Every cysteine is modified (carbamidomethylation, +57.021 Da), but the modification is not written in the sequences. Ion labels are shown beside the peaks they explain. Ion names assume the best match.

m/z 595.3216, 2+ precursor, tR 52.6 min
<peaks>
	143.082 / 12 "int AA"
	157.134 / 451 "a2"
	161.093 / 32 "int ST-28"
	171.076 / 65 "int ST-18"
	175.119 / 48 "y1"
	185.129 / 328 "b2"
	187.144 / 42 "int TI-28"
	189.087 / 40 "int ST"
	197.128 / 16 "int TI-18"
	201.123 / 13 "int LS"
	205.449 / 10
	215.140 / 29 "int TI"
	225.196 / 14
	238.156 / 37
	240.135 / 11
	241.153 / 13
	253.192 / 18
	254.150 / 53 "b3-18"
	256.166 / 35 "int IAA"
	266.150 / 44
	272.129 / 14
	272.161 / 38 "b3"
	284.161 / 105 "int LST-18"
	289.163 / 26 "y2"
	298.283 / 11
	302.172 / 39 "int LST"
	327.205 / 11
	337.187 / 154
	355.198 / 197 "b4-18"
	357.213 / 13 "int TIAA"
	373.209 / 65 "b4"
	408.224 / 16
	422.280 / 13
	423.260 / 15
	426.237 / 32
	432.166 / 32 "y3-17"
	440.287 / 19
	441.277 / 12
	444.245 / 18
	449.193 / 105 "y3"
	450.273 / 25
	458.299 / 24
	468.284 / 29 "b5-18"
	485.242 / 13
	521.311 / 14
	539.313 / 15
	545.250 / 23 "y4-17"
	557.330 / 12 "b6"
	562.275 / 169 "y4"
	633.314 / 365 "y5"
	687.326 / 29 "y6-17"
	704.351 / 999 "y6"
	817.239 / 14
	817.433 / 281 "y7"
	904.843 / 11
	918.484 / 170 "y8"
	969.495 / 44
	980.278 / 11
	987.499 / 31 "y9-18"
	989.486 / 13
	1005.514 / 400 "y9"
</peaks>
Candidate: ALSTIAALCNR (prob. 99%)
Precursor mass error: +0.1 ppm; Share of listed intensity explained: 87%; Bonds covered: 9 of 10; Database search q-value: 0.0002; Neutral mass: 1188.629 Da; Order not fixed by the main ion series: A1-L2

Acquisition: Peptides were generated by digestion with trypsin. The peptides were measured on Q Exactive HF.